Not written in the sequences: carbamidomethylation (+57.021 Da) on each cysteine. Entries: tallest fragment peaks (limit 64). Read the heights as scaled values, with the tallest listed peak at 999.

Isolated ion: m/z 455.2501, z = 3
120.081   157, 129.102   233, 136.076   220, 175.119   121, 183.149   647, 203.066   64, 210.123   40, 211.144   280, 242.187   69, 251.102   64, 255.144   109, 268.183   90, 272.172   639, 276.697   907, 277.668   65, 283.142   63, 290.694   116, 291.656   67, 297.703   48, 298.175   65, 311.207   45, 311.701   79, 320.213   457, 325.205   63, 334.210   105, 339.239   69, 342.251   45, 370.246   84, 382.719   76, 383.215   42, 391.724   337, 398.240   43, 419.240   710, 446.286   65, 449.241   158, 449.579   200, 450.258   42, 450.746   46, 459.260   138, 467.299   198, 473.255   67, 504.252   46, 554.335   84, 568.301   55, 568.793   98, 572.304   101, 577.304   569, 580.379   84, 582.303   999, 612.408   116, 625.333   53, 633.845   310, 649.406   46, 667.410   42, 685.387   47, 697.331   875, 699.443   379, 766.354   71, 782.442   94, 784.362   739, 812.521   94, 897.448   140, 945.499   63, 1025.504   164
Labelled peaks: {"175.119": "y1 +R", "272.172": "y2 +P", "419.240": "y3 +F", "210.123": "y3(2+)", "582.303": "y4 +Y", "291.656": "y4(2+)", "697.331": "y5 +D", "784.362": "y6 +S", "897.448": "y7 +I", "1025.504": "y8 +Q", "577.304": "y9(2+) +K", "633.845": "y10(2+) +I", "211.144": "b2 +PI", "339.239": "b3 +K", "467.299": "b4 +Q", "580.379": "b5 +I", "290.694": "b5(2+)", "667.410": "b6 +S", "334.210": "b6(2+)", "782.442": "b7 +D", "391.724": "b7(2+)", "945.499": "b8 +Y", "473.255": "b8(2+)", "255.144": "y2-17", "283.142": "y4-17(2+)", "766.354": "y6-18", "504.252": "y8-18(2+)", "568.301": "y9-18(2+)", "568.793": "y9-17(2+)", "625.333": "y10-17(2+)", "649.406": "b6-18", "325.205": "b6-18(2+)", "382.719": "b7-18(2+)", "183.149": "a2", "449.579": "parent-17(3+)", "203.066": "int. SD", "242.187": "int. IK", "370.246": "int. IKQ", "120.081": "imm(F)", "136.076": "imm(Y)"}
Best candidate: PIKQISDYFPR (99%)
Modified residues: none
Theoretical neutral mass: 1362.7296 Da
Error: -0.8 ppm
Intensity explained: 72%
Stretches of unproven order: none

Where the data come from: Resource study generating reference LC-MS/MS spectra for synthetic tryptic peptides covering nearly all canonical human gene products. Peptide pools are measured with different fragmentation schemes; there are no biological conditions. Recorded for this sample: run type: standard. Fragmentation technique: HCD. The peptides are synthetic standards.